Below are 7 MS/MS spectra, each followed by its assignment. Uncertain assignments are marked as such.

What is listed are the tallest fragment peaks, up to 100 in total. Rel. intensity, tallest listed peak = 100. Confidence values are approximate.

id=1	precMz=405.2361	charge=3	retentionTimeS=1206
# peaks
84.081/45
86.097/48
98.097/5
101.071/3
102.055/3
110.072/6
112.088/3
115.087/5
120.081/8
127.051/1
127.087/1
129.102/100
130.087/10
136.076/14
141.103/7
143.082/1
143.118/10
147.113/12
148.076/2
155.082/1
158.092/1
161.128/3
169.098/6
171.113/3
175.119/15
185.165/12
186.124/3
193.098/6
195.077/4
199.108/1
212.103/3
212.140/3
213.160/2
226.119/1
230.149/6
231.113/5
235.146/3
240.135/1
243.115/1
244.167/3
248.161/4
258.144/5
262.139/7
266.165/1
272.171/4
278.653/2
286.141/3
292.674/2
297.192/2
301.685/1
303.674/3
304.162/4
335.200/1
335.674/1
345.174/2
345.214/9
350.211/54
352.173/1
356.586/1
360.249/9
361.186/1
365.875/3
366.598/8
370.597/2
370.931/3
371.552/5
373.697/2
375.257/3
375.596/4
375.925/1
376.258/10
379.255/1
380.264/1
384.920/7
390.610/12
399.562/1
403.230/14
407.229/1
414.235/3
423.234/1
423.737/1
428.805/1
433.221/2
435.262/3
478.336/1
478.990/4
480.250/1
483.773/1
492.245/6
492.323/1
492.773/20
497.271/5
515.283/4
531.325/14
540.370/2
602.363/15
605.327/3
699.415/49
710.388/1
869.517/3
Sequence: TKDGIPAKVER (99%)
Theoretical neutral mass: 1212.6826 Da
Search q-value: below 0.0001
Marked peaks: imm(K-NH3) = 84.081, imm(L/I) = 86.097, imm(E) = 102.055, imm(R-NH3) = 112.088, y1-NH3 = 158.092, y1 = 175.119, b2-H2O = 212.140, b2 = 230.149, b5^2 = 258.144, y4^2 = 266.165, internal DGI = 286.141, internal PAK = 297.192, y5^2 = 301.685, y2 = 304.162, b3 = 345.174, y6^2 = 350.211, y10^3 = 371.552, prec-NH3^3 = 399.562, y3 = 403.230, internal KDGI = 414.235, y8^2 = 435.262, y9-H2O^2 = 483.773, y9^2 = 492.773, b5-H2O = 497.271, b5 = 515.283, y4 = 531.325, y5 = 602.363, y6 = 699.415, y8 = 869.517

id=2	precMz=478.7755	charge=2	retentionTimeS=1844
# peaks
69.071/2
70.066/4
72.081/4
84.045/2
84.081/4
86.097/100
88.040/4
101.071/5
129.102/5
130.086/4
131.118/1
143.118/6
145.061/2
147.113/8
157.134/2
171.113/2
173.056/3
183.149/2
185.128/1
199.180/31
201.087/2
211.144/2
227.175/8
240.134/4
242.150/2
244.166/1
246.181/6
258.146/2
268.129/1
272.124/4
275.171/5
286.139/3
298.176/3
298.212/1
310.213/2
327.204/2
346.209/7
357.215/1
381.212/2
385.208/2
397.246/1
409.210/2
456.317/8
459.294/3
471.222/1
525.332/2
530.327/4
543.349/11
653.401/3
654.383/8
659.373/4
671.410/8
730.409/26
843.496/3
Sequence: DGLQSPIVK (99%)
Theoretical neutral mass: 955.5338 Da
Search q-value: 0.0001
Marked peaks: imm(P) = 70.066, imm(V) = 72.081, imm(Q-NH3) = 84.045, imm(K-NH3) = 84.081, imm(L/I) = 86.097, a1 = 88.040, imm(Q) = 101.071, y1-H2O = 129.102, y1-NH3 = 130.086, internal GL-CO = 143.118, a2 = 145.061, y1 = 147.113, internal GL = 171.113, b2 = 173.056, internal PI-CO = 183.149, internal PI = 211.144, internal LQ = 242.150, y2 = 246.181, a3 = 258.146, b3-H2O = 268.129, b3 = 286.139, internal SPI = 298.176, internal PIV = 310.213, y6-H2O^2 = 327.204, internal SPIV = 397.246, y4 = 456.317, y5 = 543.349, y6-H2O = 653.401, y6-NH3 = 654.383, y6 = 671.410

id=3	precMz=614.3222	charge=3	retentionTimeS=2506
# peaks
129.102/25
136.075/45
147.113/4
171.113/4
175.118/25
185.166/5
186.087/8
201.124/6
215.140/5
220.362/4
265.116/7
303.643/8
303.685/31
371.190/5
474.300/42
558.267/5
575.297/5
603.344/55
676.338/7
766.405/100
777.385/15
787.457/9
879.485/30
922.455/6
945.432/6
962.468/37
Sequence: KANNFTTGQIYESVIR (99%)
Theoretical neutral mass: 1839.9479 Da
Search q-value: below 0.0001
Marked peaks: imm(Y) = 136.075, y1 = 175.118, internal AN = 186.087, y4 = 474.300, b5-NH3 = 558.267, b5 = 575.297, y5 = 603.344, b6 = 676.338, y6 = 766.405, b7 = 777.385, y7 = 879.485, b9-NH3 = 945.432, b9 = 962.468

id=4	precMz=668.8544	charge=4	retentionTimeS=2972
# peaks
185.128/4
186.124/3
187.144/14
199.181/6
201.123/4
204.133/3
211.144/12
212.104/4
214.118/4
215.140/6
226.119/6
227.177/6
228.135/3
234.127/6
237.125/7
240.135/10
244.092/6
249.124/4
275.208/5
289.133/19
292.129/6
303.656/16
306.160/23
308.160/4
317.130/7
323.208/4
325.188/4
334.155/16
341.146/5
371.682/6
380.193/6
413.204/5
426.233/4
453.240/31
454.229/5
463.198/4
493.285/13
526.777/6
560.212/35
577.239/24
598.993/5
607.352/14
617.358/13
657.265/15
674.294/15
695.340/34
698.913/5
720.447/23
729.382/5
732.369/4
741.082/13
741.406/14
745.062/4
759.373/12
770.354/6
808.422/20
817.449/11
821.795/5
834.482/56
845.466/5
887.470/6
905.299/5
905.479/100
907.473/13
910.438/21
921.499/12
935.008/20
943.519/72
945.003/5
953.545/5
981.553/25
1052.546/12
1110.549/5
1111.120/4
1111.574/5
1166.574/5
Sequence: WFENPIPPKGLNLNFPLSDSMKK (99%)
Theoretical neutral mass: 2671.3832 Da
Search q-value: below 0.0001
Marked peaks: internal KG = 186.124, internal LS = 201.123, internal PI = 211.144, internal NP = 212.104, internal LN = 228.135, internal EN = 244.092, y2 = 275.208, a2 = 306.160, internal PPK = 323.208, internal NPI = 325.188, b2 = 334.155, internal ENP = 341.146, internal PLSD = 413.204, y8^2 = 453.240, internal ENPI = 454.229, b3 = 463.198, y4 = 493.285, y9^2 = 526.777, b4-NH3 = 560.212, b4 = 577.239, b5-NH3 = 657.265, b5 = 674.294, y6 = 695.340, b6-NH3 = 770.354, y7 = 808.422, y8-H2O = 887.470, y8 = 905.479, y17-NH3^2 = 935.008, y17^2 = 943.519, y9 = 1052.546

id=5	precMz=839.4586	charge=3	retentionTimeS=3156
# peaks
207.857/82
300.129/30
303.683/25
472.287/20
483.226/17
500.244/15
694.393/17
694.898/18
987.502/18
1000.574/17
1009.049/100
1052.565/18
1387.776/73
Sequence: GNQLSPGQLSFPLEFSTIKPSLR (60%)
Marked peaks: b3 = 300.129, y4 = 472.287, b5-NH3 = 483.226, b5 = 500.244, y12^2 = 694.393, y12^2 M+1 = 694.898, y18^2 = 1009.049, y19^2 = 1052.565, y12 = 1387.776

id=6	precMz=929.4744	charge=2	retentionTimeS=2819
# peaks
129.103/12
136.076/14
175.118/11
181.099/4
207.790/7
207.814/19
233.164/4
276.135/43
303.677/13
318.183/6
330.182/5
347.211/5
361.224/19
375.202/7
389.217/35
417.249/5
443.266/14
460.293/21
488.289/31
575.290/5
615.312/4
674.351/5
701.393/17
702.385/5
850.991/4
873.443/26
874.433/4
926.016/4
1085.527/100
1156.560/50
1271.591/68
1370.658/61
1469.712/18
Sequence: AGFLVVDAPDGDVLNAER (99%)
Theoretical neutral mass: 1856.9268 Da
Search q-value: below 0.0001
Marked peaks: y1 = 175.118, b3 = 276.135, internal GFL = 318.183, a4 = 361.224, y3 = 375.202, b4 = 389.217, internal GFLV = 417.249, a5 = 460.293, b5 = 488.289, y6 = 701.393, b7 = 702.385, y8 = 873.443, y10 = 1085.527, y11 = 1156.560, y12 = 1271.591, y13 = 1370.658, y14 = 1469.712

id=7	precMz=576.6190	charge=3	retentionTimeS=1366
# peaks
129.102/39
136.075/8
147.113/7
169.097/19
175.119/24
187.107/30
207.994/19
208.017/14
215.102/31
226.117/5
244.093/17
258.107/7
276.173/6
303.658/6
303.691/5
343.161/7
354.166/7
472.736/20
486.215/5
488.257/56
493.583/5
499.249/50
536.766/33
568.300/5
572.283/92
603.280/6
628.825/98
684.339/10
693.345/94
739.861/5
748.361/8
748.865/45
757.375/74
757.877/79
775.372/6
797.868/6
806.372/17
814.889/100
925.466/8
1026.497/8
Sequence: VDQELAQARNDGQQR (99%)
Theoretical neutral mass: 1726.8347 Da
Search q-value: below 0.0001
Marked peaks: y1 = 175.119, a2 = 187.107, b2 = 215.102, internal DQ = 244.093, internal QE = 258.107, b3 = 343.161, y8^2 = 472.736, internal DQEL = 486.215, y4 = 488.257, y9^2 = 536.766, y10^2 = 572.283, y5 = 603.280, y11^2 = 628.825, y12-H2O^2 = 684.339, y12^2 = 693.345, y13-NH3^2 = 748.865, y13^2 = 757.375, y13^2 M+1 = 757.877, y14-NH3^2 = 806.372, y14^2 = 814.889

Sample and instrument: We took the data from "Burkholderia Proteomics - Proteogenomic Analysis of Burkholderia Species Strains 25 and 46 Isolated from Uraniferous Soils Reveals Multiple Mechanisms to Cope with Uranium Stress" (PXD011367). Organism(s): Burkholderia sp. H5.7(2011). The protease here was trypsin. These spectra were measured on Q Exactive.